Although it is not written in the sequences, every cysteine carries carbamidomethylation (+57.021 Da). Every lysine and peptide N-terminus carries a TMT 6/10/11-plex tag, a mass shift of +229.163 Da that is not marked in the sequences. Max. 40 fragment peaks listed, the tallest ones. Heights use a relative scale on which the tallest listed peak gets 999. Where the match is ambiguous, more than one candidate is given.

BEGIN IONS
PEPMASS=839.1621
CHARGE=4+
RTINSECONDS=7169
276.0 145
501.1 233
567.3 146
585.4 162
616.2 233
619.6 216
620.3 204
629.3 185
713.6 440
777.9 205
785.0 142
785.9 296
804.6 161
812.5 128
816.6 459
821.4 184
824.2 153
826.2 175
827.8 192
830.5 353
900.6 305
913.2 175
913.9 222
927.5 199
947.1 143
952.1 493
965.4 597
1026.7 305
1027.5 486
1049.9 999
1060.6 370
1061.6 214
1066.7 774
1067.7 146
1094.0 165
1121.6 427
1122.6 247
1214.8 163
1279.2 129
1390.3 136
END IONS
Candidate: RDHCQWGSPFSVIEYECKPNETR 99%
Modified residues: only the fixed ones; Molecular formula: C140[13C]8H223N39[15N]2O44S2; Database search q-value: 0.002; Precursor neutral mass: 3352.619 Da
What each peak is: 1049.9 y(15)(2+) | 965.4 b(14)(2+) | 952.1 y(21)(3+) | 713.6 y(9)(2+) | 1121.6 y(17)(2+) | 1060.6 b(22)(3+) | 900.6 b(13)(2+) | 616.2 y(5) | 777.9 y(10)(2+) | 620.3 b(3)-H2O | 927.5 y(13)(2+) | 1214.8 y(18)(2+) | 585.4 b(7)(2+) | 567.3 y(7)(2+) | 276.0 y(2)

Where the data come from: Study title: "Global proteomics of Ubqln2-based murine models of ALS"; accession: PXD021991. The study covers Homo sapiens and Mus musculus. Sample conditions: material: hippocampus; tmt channels: Ubqln2 knockout and wild type littermates mixed; method: TMT10-plex SPS-MS3, Orbitrap Fusion; fraction: 7. Protein digestion was performed with trypsin. Note that fragmentation was by CID. Fragments were measured at unit resolution, so match them within 0.5 m/z.